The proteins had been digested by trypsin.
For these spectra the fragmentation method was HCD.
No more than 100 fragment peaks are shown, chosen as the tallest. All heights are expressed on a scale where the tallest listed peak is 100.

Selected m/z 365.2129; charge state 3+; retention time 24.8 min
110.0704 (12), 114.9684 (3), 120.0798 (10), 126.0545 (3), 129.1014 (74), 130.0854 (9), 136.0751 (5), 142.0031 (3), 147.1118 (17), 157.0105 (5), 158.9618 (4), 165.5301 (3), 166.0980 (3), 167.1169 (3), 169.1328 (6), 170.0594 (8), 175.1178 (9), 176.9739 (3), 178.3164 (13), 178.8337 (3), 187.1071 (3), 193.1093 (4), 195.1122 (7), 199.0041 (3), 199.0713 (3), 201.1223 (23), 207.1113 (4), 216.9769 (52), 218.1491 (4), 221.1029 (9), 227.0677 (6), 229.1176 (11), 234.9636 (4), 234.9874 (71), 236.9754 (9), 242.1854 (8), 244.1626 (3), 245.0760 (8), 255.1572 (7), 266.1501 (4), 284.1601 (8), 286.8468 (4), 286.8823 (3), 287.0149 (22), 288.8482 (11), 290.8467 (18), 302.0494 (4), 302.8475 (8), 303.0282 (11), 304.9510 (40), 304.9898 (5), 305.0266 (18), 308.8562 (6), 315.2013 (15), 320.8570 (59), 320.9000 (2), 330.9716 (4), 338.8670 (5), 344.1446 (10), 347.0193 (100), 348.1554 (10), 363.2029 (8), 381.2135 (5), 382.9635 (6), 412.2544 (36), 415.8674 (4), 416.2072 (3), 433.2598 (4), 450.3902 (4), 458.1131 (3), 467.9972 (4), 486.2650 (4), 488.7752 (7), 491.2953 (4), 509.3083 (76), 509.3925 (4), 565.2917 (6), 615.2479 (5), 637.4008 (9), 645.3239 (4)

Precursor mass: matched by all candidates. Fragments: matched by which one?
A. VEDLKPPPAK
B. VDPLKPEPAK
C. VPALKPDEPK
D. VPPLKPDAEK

Candidate A: VEDLKPPPAK.

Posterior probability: 99%
Ions assigned: 147.1118 is y1 | 218.1491 is y2 | 315.2013 is y3 | 412.2544 is y4 | 509.3083 is y5 | 255.1572 is y5^2+ | 637.4008 is y6 | 433.2598 is y8^2+ | 229.1176 is b2 | 344.1446 is b3 | 129.1014 is y1-H2O | 130.0854 is y1-NH3 | 488.7752 is y9-H2O^2+ | 284.1601 is b5-H2O^2+ | 381.2135 is b7-H2O^2+ | 201.1223 is a2 | 266.1501 is int(PPA) | 363.2029 is int(PPPA)